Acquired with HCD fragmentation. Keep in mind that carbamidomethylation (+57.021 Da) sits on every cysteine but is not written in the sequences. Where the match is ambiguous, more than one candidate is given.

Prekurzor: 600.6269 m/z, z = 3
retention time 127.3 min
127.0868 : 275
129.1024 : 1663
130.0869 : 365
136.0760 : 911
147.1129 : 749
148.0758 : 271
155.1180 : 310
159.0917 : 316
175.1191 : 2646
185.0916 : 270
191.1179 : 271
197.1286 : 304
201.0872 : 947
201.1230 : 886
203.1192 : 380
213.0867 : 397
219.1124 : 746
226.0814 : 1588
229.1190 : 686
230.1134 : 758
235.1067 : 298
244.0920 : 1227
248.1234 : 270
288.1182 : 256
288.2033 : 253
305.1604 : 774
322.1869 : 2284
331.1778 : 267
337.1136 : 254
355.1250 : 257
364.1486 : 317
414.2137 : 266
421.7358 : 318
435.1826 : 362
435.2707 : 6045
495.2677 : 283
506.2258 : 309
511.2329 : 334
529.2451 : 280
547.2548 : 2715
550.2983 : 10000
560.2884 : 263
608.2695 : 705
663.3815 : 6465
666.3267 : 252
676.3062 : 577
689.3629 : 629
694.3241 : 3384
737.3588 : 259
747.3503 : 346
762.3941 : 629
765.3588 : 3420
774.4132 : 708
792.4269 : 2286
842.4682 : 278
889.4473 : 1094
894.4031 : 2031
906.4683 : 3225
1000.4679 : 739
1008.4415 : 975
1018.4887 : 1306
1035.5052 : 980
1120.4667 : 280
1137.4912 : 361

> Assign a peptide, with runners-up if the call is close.
KMATDFAENELDLFR
Match probability: 0.99

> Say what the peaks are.
175.1191 = y1 | 322.1869 = y2 | 435.2707 = y3 | 550.2983 = y4 | 663.3815 = y5 | 792.4269 = y6 | 906.4683 = y7 | 1035.5052 = y8 | 331.1778 = b3 | 547.2548 = b5 | 694.3241 = b6 | 765.3588 = b7 | 894.4031 = b8 | 1008.4415 = b9 | 1137.4912 = b10 | 305.1604 = y2-NH3 | 774.4132 = y6-H2O | 889.4473 = y7-NH3 | 1018.4887 = y8-NH3 | 414.2137 = b4-H2O | 529.2451 = b5-H2O | 676.3062 = b6-H2O | 747.3503 = b7-H2O | 1120.4667 = b10-NH3 | 666.3267 = a6 | 191.1179 = int(FA-CO) | 201.0872 = int(AE) | 201.1230 = int(LD-CO) | 219.1124 = int(FA) | 226.0814 = int(EN-H2O) | 229.1190 = int(LD) | 244.0920 = int(EN) | 288.1182 = int(ATD) | 364.1486 = int(TDF)

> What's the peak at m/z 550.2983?
m/z 550.2983 is due to y4, that is, the last 4 residues (DLFR), charge 1+.